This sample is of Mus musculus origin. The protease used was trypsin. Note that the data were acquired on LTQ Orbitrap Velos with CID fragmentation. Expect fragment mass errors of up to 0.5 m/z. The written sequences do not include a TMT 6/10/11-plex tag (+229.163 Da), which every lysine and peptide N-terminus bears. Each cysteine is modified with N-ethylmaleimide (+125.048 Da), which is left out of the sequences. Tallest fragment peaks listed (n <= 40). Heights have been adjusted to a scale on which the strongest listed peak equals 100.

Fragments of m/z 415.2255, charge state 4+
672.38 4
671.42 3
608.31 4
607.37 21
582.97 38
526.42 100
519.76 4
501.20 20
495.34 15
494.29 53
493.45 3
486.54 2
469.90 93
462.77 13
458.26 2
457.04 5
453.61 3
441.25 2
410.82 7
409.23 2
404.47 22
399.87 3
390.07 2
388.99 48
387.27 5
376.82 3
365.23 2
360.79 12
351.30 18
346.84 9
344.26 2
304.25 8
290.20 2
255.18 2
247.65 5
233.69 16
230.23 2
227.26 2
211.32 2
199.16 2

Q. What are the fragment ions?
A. {"y2 +DR": 290.20, "y6++": 376.82, "y7++ +E": 441.25, "y8++ +G": 469.90, "y9++ +I": 526.42, "y9+++": 351.30, "y10++ +I": 582.97, "y10+++": 388.99, "b2 +TY": 494.29, "b3 +I": 607.37, "b4++ +I": 360.79, "b7-H2O++": 501.20, "b2 iso1": 495.34, "b3 iso1": 608.31}

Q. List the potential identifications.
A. TYIIGELHPDDR
How sure: very high

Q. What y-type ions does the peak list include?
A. y2, y6, y7, y8, y9 and y10.

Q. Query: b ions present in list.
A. b2, b3 and b4.

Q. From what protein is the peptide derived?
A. Cytochrome b5 (Cyb5a, P56395), residues 78 to 89.